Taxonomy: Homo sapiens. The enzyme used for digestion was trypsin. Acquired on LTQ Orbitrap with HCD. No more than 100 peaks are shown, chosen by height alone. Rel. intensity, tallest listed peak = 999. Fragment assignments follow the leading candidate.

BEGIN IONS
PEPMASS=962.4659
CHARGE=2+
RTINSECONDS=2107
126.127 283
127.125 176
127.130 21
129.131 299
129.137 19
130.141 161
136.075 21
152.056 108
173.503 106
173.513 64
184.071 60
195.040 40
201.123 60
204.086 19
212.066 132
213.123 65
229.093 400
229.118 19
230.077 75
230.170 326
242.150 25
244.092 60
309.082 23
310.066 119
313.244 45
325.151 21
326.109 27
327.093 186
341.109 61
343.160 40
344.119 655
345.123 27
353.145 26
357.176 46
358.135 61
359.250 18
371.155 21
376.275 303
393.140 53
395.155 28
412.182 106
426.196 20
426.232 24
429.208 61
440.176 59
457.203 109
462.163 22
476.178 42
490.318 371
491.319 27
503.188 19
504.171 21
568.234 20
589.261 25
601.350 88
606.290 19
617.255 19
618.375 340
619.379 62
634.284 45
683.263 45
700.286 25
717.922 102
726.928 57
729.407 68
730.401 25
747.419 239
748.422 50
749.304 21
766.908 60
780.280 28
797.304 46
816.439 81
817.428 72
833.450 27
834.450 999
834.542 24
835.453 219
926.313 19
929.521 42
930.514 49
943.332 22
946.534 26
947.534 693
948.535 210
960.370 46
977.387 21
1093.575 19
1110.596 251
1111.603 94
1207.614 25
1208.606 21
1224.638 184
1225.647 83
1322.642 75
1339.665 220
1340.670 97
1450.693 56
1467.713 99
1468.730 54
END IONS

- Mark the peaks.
    376.28 y1
  490.32 y2
  618.38 y3
  747.42 y4
  834.45 y5
  947.53 y6
  1110.60 y7
  1224.64 y8
  1339.67 y9
  1467.71 y10
  229.09 b2
  344.12 b3
  457.20 b4
  700.29 b6
  977.39 b8
  359.25 y1-NH3
  601.35 y3-NH3
  729.41 y4-H2O
  816.44 y5-H2O
  817.43 y5-NH3
  929.52 y6-H2O
  930.51 y6-NH3
  1093.58 y7-NH3
  1207.61 y8-NH3
  1322.64 y9-NH3
  1450.69 y10-NH3
  212.07 b2-NH3
  326.11 b3-H2O
  327.09 b3-NH3
  440.18 b4-NH3
  568.23 b5-NH3
  683.26 b6-NH3
  797.30 b7-NH3
  960.37 b8-NH3
  429.21 a4
  201.12 internal LS
  229.12 internal DL
  230.08 internal ND
  242.15 internal LQ
  244.09 internal QD
  343.16 internal NDL
  357.18 internal DLQ
  358.14 internal QDN
  393.14 internal DNY
  136.08 imm Y
  230.17 intact tag
  126.13 reporter
  127.13 reporter
  127.13 reporter
  129.13 reporter
  129.14 reporter
  130.14 reporter
  345.12 b3+i
  491.32 y2+i
  619.38 y3+i
  748.42 y4+i
  835.45 y5+i
  948.54 y6+i
  1111.60 y7+i
  1225.65 y8+i
  1340.67 y9+i

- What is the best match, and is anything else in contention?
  {"NNDLQDNYLSEQNK[TMT6plex]": "confident"}

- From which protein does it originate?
  Leucine zipper protein 1 (LUZP1, Q86V48), residues 319 to 332.